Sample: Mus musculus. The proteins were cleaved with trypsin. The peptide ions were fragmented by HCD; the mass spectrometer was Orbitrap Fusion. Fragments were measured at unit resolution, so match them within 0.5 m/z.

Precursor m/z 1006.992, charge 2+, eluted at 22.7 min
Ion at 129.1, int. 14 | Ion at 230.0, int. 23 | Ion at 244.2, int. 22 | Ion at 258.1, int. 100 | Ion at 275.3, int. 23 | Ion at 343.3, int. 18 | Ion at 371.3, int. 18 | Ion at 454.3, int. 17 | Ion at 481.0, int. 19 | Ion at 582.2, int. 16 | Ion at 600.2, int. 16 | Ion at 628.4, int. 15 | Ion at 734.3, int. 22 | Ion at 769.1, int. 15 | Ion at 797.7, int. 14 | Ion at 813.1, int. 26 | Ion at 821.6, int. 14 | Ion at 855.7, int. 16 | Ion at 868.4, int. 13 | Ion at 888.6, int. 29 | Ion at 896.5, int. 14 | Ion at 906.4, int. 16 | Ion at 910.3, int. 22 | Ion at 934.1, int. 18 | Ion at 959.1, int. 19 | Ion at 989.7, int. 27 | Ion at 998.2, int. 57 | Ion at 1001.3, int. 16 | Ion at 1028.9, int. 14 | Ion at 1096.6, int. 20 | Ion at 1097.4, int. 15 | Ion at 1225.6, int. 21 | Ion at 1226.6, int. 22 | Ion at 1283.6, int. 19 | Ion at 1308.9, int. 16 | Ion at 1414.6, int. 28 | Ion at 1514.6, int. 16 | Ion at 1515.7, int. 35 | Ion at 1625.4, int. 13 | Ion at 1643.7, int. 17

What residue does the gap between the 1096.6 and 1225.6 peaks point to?
The two peaks differ by 129.0; this matches glutamate (E), residue mass 129.0.

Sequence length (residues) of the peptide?
A total of 18 residues.

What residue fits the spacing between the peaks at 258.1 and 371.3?
The residue mass of leucine or isoleucine (L/I) is 113.1, which matches the gap of 113.2.

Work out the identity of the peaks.
ion	m/z
y(2)	275.3
y(6)	734.3
y(9)	1096.6
y(10)	1225.6
y(13)	1514.6
b(3)	258.1
b(4)	371.3
b(17)^2+	934.1
y(1)-18	129.1
a(3)	230.0
a(4)	343.3
precursor-18^2+	998.2
y(9) 13C	1097.4

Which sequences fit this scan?
TGVIQTSTEQSFSKEDQK (confidence 99%)

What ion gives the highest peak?
m/z 258.1, ion b(3), the first 3 residues (TGV), charge 1+.